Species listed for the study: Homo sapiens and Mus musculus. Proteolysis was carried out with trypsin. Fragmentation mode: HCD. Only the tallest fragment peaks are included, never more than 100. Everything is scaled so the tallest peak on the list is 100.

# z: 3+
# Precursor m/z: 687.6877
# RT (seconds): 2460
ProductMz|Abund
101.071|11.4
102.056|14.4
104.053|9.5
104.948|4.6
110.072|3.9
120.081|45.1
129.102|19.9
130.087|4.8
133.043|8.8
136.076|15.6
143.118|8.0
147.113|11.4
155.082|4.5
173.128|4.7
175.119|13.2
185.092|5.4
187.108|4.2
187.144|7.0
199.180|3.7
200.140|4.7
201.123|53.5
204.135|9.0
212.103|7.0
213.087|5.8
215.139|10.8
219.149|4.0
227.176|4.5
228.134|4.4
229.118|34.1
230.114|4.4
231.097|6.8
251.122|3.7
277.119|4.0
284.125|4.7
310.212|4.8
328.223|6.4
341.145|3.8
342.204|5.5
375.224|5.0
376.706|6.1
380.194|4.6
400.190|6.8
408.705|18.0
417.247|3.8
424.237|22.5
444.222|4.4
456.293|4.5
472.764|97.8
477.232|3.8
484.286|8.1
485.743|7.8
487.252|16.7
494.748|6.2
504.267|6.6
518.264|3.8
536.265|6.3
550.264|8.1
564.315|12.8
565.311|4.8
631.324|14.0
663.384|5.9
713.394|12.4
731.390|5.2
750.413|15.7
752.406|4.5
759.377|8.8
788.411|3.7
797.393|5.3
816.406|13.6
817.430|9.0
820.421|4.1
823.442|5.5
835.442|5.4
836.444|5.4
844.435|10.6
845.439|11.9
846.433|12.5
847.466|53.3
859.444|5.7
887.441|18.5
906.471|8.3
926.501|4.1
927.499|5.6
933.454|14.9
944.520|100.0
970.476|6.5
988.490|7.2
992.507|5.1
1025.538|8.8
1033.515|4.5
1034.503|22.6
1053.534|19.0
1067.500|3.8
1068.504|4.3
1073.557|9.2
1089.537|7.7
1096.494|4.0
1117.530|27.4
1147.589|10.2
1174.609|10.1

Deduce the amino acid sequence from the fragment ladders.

The precursor is at m/z 687.6877, its charge is 3+, and its neutral mass is 2060.041 Da.

y ladder, read from the C-terminal end, beginning with water plus a proton (19.018):
y1 175.119: +156.101 = R
y3 417.247: +242.128 = perhaps E + L/I, or K + N (order unknown)
y4 564.315: +147.068 = F
y5 663.384: +99.069 = V
y6 750.413: +87.029 = S
y7 847.466: +97.053 = P
y8 944.520: +97.054 = P
y9 1073.557: +129.037 = E
y10 1174.609: +101.052 = T
Remaining mass between the last y ion and MH+: 886.44 = a stretch that the mass alone does not identify

b-ion ladder, read starting at the N-terminus, from a single proton (1.007):
b ion 484.286: +483.279 = a stretch that the mass alone does not identify
b ion 631.324: +147.038 = M(+15.99)
b ion 759.377: +128.053 = Q
b ion 816.406: +57.029 = G
b ion 887.441: +71.035 = A
b ion 988.490: +101.049 = T
b ion 1117.530: +129.040 = E

Putting the steps together: (483.279 Da)M(ox)QGATEPPSVF(242.128 Da)R. This is not a full sequence.

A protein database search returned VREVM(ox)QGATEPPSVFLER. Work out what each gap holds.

VREV accounts for the 483.279 gap (calc. 483.281).
LE accounts for the 242.128 gap (calc. 242.127).
Whole peptide: calculated 2060.036 Da, measured 2060.041.

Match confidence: 0.99
Peak labels:
944.520: y8+
472.764: y8++
201.123: int(EV-CO)
847.466: y7+
120.081: b2-NH3++
229.118: int(EV)
1117.530: b10+
424.237: y7++
1053.534: b10-CH4SO+
887.441: b8+
408.705: b7++
750.413: y6+
102.056: immonium E
631.324: b5+
816.406: b7+
175.119: y1+
564.315: y4+
101.071: immonium Q
1174.609: y10+
104.053: immonium M
1073.557: y9+
759.377: b6+
550.264: b10-H2O++
484.286: b4+
485.743: b9-H2O++
1089.537: a10+
988.490: b9+
212.103: int(GAT-H2O)
400.190: b7-NH3++
231.097: int(TE)
970.476: b9-H2O+
494.748: b9++
663.384: y5+
213.087: int(TE-H2O)
859.444: a8+
927.499: y8-NH3+
823.442: b8-CH4SO+
185.092: int(PS)
731.390: a6+
380.194: b6++
456.293: a4+
752.406: b7-CH4SO+
230.114: int(GAT)
444.222: b8++
187.108: int(SV)
926.501: y8-H2O+
417.247: y3+
788.411: a7+
Likely interfering peptide: IRITDNMFC(cam)AGYKPGEGK, charge 3, m/z 686.34; its peaks: y1+ 147.113, y2+ 204.135, y5+ 487.252, b6+ 713.394, b7+ 844.435, y9+ 906.471